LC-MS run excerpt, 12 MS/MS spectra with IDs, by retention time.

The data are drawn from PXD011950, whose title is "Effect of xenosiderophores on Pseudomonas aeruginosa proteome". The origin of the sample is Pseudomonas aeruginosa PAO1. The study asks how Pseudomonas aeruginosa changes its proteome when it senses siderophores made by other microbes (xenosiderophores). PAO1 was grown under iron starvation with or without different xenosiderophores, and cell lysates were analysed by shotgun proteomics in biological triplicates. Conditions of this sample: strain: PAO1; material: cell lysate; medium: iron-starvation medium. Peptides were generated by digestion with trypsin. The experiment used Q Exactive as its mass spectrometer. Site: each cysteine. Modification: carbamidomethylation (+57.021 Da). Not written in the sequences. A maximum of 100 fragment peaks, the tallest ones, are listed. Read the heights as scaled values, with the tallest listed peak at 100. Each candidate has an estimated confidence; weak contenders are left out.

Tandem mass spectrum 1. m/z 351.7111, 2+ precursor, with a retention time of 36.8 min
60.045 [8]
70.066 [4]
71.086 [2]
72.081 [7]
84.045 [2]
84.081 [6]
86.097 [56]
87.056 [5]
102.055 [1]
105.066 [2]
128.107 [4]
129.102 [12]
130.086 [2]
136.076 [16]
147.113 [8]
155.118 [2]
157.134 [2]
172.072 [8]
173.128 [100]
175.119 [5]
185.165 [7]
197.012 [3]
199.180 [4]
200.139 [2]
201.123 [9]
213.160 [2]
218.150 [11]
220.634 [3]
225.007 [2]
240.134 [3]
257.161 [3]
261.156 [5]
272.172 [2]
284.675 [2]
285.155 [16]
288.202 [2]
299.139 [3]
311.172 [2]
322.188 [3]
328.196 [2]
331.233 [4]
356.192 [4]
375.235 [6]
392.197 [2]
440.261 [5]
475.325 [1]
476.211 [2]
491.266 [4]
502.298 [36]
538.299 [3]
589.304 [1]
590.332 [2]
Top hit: SIGNLAK [98%]
Fragment annotation:
147.113 → y1+
218.150 → y2+
331.233 → y3+
502.298 → y5+
201.123 → b2+
129.102 → y1-H2O+
130.086 → y1-NH3+
200.139 → y2-H2O+
240.134 → b3-H2O+
538.299 → b6-H2O+
60.045 → a1+
173.128 → a2+
172.072 → internal GN
285.155 → internal IGN
356.192 → internal GNLA
84.081 → immonium K-NH3
86.097 → immonium L/I
87.056 → immonium N

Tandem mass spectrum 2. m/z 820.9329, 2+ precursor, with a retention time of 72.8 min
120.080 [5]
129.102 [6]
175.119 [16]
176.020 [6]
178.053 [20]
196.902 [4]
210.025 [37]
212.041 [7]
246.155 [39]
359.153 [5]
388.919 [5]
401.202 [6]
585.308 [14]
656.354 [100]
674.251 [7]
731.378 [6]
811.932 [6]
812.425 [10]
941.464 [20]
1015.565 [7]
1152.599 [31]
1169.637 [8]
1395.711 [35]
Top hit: LTDAAPLVEAREEAR [90%]
Fragment annotation:
175.119 → y1+
246.155 → y2+
731.378 → y6+
1169.637 → y10+
656.354 → y12++
401.202 → b4+
1395.711 → b13+
1152.599 → y10-NH3+
811.932 → parent-H2O++
812.425 → parent-NH3++
359.153 → internal TDAA

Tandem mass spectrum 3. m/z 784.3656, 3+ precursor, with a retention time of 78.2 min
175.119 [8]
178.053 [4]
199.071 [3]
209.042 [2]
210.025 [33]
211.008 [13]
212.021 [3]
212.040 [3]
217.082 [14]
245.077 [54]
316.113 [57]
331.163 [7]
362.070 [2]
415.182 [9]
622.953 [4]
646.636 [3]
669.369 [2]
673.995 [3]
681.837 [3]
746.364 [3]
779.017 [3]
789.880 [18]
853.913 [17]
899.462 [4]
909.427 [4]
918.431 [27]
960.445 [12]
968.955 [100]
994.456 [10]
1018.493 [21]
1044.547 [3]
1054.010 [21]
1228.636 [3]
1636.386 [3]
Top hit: DEAVTEQSEMLKAEESRNER [90%]
Fragment annotation:
175.119 → y1+
681.837 → y11++
746.364 → y12++
789.880 → y13++
853.913 → y14++
918.431 → y15++
968.955 → y16++
1018.493 → y17++
1054.010 → y18++
245.077 → b2+
316.113 → b3+
415.182 → b4+
909.427 → y15-H2O++
960.445 → y16-NH3++
217.082 → a2+

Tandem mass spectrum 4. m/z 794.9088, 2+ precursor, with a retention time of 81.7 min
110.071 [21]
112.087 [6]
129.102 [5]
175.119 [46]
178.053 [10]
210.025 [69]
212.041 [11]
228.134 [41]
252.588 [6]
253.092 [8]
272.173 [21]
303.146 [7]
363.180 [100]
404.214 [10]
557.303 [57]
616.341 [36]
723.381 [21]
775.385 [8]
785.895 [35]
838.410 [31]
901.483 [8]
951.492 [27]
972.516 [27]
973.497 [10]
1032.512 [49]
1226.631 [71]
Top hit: ITRADGSLSPLDMGR [90%]
Fragment annotation:
175.119 → y1+
363.180 → y3+
1032.512 → y10+
557.303 → b5+
1226.631 → b12+
785.895 → parent-H2O++
112.087 → immonium R-NH3

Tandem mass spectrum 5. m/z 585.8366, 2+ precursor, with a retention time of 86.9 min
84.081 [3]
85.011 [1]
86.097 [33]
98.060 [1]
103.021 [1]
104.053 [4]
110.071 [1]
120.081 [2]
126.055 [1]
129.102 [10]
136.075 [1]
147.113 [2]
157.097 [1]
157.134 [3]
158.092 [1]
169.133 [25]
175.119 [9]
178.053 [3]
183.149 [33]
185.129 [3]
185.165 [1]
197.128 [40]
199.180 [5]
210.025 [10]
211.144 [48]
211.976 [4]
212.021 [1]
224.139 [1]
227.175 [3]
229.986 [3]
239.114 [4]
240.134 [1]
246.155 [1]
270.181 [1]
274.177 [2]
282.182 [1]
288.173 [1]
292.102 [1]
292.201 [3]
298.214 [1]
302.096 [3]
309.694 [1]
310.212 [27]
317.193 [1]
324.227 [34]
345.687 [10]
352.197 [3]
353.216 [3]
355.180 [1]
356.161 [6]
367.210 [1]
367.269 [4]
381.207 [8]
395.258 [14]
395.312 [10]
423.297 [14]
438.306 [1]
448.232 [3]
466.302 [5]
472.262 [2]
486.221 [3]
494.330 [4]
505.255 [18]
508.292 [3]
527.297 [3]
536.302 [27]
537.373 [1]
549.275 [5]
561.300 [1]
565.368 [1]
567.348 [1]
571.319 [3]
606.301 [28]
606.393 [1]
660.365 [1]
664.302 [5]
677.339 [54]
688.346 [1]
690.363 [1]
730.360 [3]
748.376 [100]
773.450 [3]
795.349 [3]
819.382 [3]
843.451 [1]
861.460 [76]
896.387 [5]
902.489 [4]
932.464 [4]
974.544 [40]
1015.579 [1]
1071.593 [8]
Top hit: VPLLAATGMAAR [99%]
Fragment annotation:
175.119 → y1+
246.155 → y2+
317.193 → y3+
448.232 → y4+
505.255 → y5+
606.301 → y6+
677.339 → y7+
748.376 → y8+
861.460 → y9+
974.544 → y10+
1071.593 → y11+
536.302 → y11++
197.128 → b2+
310.212 → b3+
423.297 → b4+
494.330 → b5+
565.368 → b6+
158.092 → y1-NH3+
730.360 → y8-H2O+
843.451 → y9-H2O+
527.297 → y11-H2O++
292.201 → b3-H2O+
169.133 → a2+
537.373 → a6+
157.134 → internal LA-CO
183.149 → internal PL-CO
185.129 → internal LA
199.180 → internal LL-CO
211.144 → internal PL
227.175 → internal LL
298.214 → internal LLA
324.227 → internal PLL
466.302 → internal PLLAA
567.348 → internal PLLAAT
86.097 → immonium L/I
104.053 → immonium M

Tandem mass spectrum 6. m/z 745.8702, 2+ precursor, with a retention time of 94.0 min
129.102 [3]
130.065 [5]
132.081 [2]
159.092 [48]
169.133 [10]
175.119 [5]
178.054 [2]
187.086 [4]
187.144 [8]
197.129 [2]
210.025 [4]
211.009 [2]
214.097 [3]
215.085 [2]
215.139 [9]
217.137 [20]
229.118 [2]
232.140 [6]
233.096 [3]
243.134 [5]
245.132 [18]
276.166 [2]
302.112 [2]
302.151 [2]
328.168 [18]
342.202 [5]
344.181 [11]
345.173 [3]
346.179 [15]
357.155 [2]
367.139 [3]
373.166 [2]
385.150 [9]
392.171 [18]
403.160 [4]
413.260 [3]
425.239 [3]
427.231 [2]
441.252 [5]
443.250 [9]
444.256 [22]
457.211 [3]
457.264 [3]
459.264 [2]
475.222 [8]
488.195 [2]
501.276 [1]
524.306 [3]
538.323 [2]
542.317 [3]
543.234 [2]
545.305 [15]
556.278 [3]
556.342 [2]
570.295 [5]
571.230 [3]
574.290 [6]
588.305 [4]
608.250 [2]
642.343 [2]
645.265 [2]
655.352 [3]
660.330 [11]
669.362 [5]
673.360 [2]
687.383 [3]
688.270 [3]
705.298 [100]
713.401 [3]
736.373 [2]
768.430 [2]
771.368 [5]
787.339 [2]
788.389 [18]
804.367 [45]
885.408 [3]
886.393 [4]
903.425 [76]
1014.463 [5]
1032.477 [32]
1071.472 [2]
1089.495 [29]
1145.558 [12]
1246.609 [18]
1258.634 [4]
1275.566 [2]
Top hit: IMTLEVVPTDCGR [99%]
Fragment annotation:
175.119 → y1+
232.140 → y2+
392.171 → y3+
608.250 → y5+
705.298 → y6+
804.367 → y7+
1032.477 → y9+
1145.558 → y10+
1246.609 → y11+
245.132 → b2+
346.179 → b3+
459.264 → b4+
588.305 → b5+
688.270 → y6-NH3+
787.339 → y7-NH3+
1014.463 → y9-H2O+
328.168 → b3-H2O+
441.252 → b4-H2O+
570.295 → b5-H2O+
669.362 → b6-H2O+
768.430 → b7-H2O+
217.137 → a2+
169.133 → internal VP-CO
187.144 → internal TL-CO
197.129 → internal VP
215.085 → internal MT-H2O
215.139 → internal TL
229.118 → internal EV
233.096 → internal MT
243.134 → internal LE
342.202 → internal LEV
344.181 → internal TLE
425.239 → internal EVVP
443.250 → internal TLEV
475.222 → internal MTLE
Probably co-isolated: ESWWDQDTPATR (2+, m/z 746.33): y2+ 276.166, b3+ 403.160, y4+ 444.256, y5+ 545.305, y6+ 660.330, y7+ 788.389, y9+ 1089.495, y10+ 1275.566

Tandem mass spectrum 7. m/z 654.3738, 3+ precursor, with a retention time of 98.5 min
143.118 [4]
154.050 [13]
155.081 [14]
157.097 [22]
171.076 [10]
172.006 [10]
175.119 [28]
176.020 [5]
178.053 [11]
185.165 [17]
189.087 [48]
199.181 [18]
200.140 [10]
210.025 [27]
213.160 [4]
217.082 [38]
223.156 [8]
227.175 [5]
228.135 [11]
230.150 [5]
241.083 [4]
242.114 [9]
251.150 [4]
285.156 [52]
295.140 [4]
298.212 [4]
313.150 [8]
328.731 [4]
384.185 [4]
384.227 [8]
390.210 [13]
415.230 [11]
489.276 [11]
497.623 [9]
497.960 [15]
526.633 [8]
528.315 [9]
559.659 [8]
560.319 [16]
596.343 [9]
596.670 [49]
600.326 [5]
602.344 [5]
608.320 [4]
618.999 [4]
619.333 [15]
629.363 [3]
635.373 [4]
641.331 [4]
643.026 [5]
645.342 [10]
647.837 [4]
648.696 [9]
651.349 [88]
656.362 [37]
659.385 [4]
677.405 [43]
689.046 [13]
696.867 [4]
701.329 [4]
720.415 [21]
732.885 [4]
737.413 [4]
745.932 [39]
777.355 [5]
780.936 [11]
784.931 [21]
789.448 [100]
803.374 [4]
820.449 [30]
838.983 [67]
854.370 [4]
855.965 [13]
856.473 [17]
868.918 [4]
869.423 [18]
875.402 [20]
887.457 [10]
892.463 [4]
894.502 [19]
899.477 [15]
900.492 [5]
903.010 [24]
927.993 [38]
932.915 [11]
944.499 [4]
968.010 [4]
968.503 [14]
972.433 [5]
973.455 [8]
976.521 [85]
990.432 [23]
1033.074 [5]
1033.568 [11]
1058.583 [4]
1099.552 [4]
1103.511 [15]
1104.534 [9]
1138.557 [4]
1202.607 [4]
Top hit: GVQVSHGNLVANEVLIRR [90%]
Fragment annotation:
175.119 → y1+
328.731 → y5++
677.405 → y12++
745.932 → y13++
789.448 → y14++
838.983 → y15++
559.659 → y15+++
903.010 → y16++
602.344 → y16+++
157.097 → b2+
285.156 → b3+
384.227 → b4+
608.320 → b6+
892.463 → b9+
737.413 → y13-NH3++
780.936 → y14-NH3++
894.502 → y16-NH3++
648.696 → parent-NH3+++
Probably co-isolated: SEEETKTAGGIVLPGSAAEKPNRGEVVAVGTGR (5+, m/z 654.15): b2+ 217.082, y4+ 390.210, y5+ 489.276, y6+ 560.319, y7+ 659.385, b10+ 990.432

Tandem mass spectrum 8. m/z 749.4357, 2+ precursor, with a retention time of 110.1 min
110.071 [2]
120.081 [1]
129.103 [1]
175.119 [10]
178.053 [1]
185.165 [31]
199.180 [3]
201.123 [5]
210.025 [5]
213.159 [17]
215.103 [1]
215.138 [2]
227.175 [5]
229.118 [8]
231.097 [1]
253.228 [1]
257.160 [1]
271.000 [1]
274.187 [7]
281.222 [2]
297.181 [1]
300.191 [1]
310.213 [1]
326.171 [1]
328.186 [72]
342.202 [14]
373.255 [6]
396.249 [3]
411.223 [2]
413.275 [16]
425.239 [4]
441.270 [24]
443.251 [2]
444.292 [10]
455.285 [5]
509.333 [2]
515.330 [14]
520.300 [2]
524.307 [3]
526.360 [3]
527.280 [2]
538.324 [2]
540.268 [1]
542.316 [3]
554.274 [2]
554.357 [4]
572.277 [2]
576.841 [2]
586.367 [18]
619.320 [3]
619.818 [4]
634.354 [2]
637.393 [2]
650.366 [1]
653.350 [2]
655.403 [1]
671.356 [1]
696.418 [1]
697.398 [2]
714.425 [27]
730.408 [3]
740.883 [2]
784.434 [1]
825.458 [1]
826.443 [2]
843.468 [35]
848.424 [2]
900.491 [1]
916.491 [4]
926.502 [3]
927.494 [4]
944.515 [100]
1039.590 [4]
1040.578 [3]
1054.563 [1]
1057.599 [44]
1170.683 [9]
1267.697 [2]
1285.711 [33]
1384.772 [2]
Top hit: IVDLLTEQAAAVVR [99%]
Fragment annotation:
175.119 → y1+
274.187 → y2+
373.255 → y3+
444.292 → y4+
515.330 → y5+
586.367 → y6+
714.425 → y7+
843.468 → y8+
944.515 → y9+
1057.599 → y10+
1170.683 → y11+
1285.711 → y12+
1384.772 → y13+
213.159 → b2+
328.186 → b3+
441.270 → b4+
554.357 → b5+
655.403 → b6+
257.160 → y2-NH3+
697.398 → y7-NH3+
825.458 → y8-H2O+
826.443 → y8-NH3+
926.502 → y9-H2O+
927.494 → y9-NH3+
1039.590 → y10-H2O+
1040.578 → y10-NH3+
520.300 → y10-H2O++
576.841 → y11-H2O++
1267.697 → y12-H2O+
634.354 → y12-H2O++
637.393 → b6-H2O+
185.165 → a2+
300.191 → a3+
413.275 → a4+
526.360 → a5+
199.180 → internal LL-CO
201.123 → internal DL-CO
215.103 → internal VD
215.138 → internal LT
227.175 → internal LL
229.118 → internal DL
231.097 → internal TE
342.202 → internal DLL
443.251 → internal DLLT

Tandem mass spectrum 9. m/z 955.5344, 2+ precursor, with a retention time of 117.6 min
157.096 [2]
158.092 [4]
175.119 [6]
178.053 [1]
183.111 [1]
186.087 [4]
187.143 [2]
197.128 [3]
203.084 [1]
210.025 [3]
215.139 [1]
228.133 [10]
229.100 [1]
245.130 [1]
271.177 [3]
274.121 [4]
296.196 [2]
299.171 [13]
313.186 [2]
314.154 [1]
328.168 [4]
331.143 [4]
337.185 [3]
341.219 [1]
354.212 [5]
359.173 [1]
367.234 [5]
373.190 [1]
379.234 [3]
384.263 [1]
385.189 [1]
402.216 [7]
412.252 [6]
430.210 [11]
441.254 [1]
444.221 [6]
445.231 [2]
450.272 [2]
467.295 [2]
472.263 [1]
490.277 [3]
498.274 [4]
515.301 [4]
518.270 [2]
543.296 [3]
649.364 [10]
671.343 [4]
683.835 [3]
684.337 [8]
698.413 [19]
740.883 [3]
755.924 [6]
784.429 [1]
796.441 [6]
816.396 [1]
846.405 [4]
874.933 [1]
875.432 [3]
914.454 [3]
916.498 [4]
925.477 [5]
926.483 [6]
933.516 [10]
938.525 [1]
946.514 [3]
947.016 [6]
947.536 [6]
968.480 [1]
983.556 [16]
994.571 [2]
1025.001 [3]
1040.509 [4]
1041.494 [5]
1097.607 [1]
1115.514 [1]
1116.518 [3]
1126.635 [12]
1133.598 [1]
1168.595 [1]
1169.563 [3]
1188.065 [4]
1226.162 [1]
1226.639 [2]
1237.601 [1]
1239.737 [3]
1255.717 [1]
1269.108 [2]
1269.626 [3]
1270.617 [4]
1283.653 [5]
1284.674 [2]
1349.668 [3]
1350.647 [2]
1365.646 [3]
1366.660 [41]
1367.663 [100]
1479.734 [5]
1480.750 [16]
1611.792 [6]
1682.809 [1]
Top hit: TLANDRIPLPQAIFGAGR [90%]
Fragment annotation:
175.119 → y1+
916.498 → y9+
1126.635 → y11+
698.413 → y13++
755.924 → y14++
215.139 → b2+
671.343 → b6+
784.429 → b7+
994.571 → b9+
158.092 → y1-NH3+
197.128 → b2-H2O+
187.143 → a2+
947.016 → parent-NH3++
Probably co-isolated: GVAAMLPTQDEFPYTIR (2+, m/z 954.98): b2+ 157.096, b3+ 228.133, b4+ 299.171, b5+ 430.210, b6+ 543.296, y5+ 649.364, y7+ 925.477, y8+ 1040.509, y11+ 1366.660

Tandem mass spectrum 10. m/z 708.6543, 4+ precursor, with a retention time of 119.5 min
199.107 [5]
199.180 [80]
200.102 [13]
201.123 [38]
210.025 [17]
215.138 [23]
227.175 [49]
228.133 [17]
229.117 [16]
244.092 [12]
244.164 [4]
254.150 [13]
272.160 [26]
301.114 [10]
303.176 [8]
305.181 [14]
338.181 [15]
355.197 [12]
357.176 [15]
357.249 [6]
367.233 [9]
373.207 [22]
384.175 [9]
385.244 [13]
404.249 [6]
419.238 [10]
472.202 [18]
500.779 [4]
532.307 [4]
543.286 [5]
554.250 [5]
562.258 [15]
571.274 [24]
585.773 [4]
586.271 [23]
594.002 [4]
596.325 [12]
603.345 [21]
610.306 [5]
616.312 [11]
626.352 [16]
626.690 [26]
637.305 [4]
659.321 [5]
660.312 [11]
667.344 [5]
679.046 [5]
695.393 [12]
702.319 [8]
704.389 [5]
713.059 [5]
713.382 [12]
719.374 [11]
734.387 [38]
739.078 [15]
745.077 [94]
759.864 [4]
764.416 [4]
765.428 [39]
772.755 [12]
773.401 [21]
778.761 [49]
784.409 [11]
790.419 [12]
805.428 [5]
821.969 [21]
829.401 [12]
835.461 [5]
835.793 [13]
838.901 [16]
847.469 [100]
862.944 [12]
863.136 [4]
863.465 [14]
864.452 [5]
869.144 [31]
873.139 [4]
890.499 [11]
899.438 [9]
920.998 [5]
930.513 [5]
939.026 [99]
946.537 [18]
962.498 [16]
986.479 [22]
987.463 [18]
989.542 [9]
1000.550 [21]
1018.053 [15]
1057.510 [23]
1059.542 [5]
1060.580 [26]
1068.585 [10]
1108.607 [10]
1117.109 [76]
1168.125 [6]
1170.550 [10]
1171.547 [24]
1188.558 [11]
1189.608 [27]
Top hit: ILTGITPTGTPHLGNYAGAIRPAILASR [90%]
Fragment annotation:
765.428 → y15++
821.969 → y16++
890.499 → y17++
594.002 → y17+++
939.026 → y18++
626.352 → y18+++
989.542 → y19++
1018.053 → y20++
679.046 → y20+++
1068.585 → y21++
1117.109 → y22++
745.077 → y22+++
778.761 → y23+++
835.461 → y25+++
869.144 → y26+++
227.175 → b2+
385.244 → b4+
930.513 → y18-NH3++
1108.607 → y22-NH3++
367.233 → b4-H2O+
199.180 → a2+
357.249 → a4+
704.389 → parent-NH3++++
200.102 → internal AGA
254.150 → internal LTG-H2O
272.160 → internal LTG
357.176 → internal TPTG
373.207 → internal TGIT
626.690 → y18+++ isotope
835.793 → y25+++ isotope

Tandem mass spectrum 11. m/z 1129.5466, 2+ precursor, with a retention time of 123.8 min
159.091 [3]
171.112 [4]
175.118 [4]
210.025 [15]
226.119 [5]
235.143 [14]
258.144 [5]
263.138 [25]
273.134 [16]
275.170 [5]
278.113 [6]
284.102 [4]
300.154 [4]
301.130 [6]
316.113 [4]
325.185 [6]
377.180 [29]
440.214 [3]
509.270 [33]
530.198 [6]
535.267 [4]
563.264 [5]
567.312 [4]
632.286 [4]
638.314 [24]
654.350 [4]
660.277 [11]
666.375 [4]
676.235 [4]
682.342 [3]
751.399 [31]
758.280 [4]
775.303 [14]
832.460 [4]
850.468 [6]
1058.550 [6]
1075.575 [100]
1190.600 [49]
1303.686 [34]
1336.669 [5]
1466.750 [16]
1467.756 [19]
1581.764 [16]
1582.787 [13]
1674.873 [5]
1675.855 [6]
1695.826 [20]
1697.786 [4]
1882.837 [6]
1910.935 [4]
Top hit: VYNWNDYIDPQVLESFQK [99%]
Fragment annotation:
275.170 → y2+
509.270 → y4+
638.314 → y5+
751.399 → y6+
850.468 → y7+
1075.575 → y9+
1190.600 → y10+
1303.686 → y11+
1466.750 → y12+
1581.764 → y13+
1695.826 → y14+
263.138 → b2+
377.180 → b3+
563.264 → b4+
258.144 → y2-NH3+
832.460 → y7-H2O+
1058.550 → y9-NH3+
660.277 → b5-NH3+
775.303 → b6-NH3+
235.143 → a2+
535.267 → a4+
226.119 → internal PQ
273.134 → internal NW-CO
278.113 → internal YN
301.130 → internal NW
325.185 → internal PQV
440.214 → internal DPQV
530.198 → internal NWND
567.312 → internal PQVLE
159.091 → immonium W
1467.756 → y12+ isotope

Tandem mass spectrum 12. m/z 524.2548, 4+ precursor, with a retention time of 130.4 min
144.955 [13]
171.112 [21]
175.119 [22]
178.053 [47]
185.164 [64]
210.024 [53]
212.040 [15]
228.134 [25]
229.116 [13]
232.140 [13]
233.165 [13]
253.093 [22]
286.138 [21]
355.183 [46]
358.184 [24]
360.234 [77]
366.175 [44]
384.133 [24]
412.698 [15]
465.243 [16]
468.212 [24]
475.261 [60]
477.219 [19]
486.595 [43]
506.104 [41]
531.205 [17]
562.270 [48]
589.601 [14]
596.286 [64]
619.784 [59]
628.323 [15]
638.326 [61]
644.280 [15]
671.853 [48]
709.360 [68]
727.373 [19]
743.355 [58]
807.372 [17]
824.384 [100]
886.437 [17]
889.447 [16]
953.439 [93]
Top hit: VLDHMFLDGLEDAYDKGR [99%]
Fragment annotation:
175.119 → y1+
232.140 → y2+
360.234 → y3+
475.261 → y4+
638.326 → y5+
709.360 → y6+
355.183 → y6++
824.384 → y7+
412.698 → y7++
953.439 → y8+
477.219 → y8++
562.270 → y10++
619.784 → y11++
589.601 → y15+++
465.243 → b4+
596.286 → b5+
743.355 → b6+
807.372 → y7-NH3+
468.212 → y8-H2O++
185.164 → a2+
171.112 → internal GL
229.116 → internal LD
253.093 → internal DH
286.138 → internal LDG
366.175 → internal LDH
384.133 → internal DHM
531.205 → internal DHMF